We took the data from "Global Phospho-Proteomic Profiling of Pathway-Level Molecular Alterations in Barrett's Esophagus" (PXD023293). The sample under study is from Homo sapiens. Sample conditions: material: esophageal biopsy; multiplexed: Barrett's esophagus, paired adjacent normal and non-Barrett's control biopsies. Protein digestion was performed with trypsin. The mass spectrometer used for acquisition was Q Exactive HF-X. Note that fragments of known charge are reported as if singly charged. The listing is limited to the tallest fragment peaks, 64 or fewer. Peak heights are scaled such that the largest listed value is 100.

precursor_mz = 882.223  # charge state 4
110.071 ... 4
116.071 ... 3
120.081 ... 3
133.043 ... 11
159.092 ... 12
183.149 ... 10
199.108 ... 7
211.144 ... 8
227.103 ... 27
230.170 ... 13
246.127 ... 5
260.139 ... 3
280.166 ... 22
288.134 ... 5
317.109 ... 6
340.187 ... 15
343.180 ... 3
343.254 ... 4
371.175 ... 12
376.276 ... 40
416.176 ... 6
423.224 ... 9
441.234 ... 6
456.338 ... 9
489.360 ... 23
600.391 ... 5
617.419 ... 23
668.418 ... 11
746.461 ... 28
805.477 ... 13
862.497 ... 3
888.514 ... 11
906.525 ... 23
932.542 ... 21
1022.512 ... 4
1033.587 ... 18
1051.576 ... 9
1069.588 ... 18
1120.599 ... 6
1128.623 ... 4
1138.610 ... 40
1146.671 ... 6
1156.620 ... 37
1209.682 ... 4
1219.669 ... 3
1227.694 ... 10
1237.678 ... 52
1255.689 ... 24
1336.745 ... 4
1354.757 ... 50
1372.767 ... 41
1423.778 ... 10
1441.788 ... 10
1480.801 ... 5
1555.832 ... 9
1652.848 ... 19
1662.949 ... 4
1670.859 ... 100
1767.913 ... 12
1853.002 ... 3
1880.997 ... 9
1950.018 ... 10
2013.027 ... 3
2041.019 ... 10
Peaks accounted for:
  110.071 Imm-H
  133.043 Imm-C(cam)
  159.092 Imm-W
  183.149 internal-LP-CO
  199.108 internal-PE-CO
  211.144 internal-LP
  227.103 internal-PE
  230.170 cleaved tag
  260.139 internal-TW-CO
  288.134 internal-TW
  317.109 internal-SGGD
  340.187 internal-IPE
  343.254 b1
  371.175 internal-PLC[Carbamidomethyl]
  376.276 y1
  441.234 internal-PELT
  456.338 b2
  489.360 y2
  600.391 y3-NH3
  617.419 y3
  668.418 b4
  746.461 y4
  805.477 b5
  888.514 b6-H2O
  906.525 b6
  932.542 y5
  1033.587 y6
  1051.576 b7-H2O
  1069.588 b7
  1128.623 a8
  1138.610 b8-H2O
  1146.671 y7
  1156.620 b8
  1227.694 a9
  1237.678 b9-H2O
  1255.689 b9
  1336.745 b10-H2O
  1354.757 b10
  1372.767 y9
  1423.778 b11-H2O
  1441.788 b11
  1480.801 b12-H2O
  1555.832 b13
  1652.848 b14-H2O
  1670.859 b14
  1767.913 b15
  1853.002 a16
  1880.997 b16
  2013.027 a17
  2041.019 b17
Candidate sequences: {"[TMT6plex]-LLPDHTYSVVSGGDPLC[Carbamidomethyl]IPELTWEQLK[TMT6plex]": "confident"}
Modified residues: a TMT 6/10/11-plex tag on the N-terminus, carbamidomethylation on C17 and a TMT 6/10/11-plex tag on K27; Formula: C155[13C]8H255N35[15N]2O47S; Calculated mass: 3524.8631 Da; Bonds covered: 23 of 26; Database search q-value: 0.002; Stretches of unproven order: P3-D4, P19-E20